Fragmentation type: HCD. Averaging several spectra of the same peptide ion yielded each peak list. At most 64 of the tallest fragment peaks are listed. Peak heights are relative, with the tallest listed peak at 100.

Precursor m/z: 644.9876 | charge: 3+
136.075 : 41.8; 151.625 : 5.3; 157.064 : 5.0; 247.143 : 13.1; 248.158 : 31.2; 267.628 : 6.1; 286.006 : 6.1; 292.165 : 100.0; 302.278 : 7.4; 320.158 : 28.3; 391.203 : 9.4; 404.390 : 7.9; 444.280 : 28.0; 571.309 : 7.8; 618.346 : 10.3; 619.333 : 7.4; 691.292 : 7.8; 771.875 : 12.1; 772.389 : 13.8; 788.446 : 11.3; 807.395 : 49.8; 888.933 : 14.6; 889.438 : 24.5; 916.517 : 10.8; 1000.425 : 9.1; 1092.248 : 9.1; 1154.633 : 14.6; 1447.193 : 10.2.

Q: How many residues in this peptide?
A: 17 amino acid residues.

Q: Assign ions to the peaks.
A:
a2	292.165
y15^2	807.395
imm. Y	136.075
y2	248.158
b2	320.158
y4	444.280
y16^2 M+1	889.438
y16^2	888.933
y11	1154.633
y14^2 M+1	772.389
y14^2	771.875
y8	788.446
y9	916.517
y6	618.346
b3	391.203

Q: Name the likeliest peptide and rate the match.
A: V[Carbamidomethyl]YAC[Carbamidomethyl]EVTHQGLSSPVTK
Estimated confidence: 0.99
Close rivals: none close

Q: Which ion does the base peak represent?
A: The peak at m/z 292.165 comes from a2, that is, the first 2 residues (VY), charge 1+, minus CO.

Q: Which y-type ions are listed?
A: y2, y4, y6, y8, y9, y11, y14, y15 and y16.

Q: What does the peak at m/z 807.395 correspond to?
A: m/z 807.395 = y15^2; the last 15 residues (ACEVTHQGLSSPVTK), charge 2+.

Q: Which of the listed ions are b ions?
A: b2 and b3.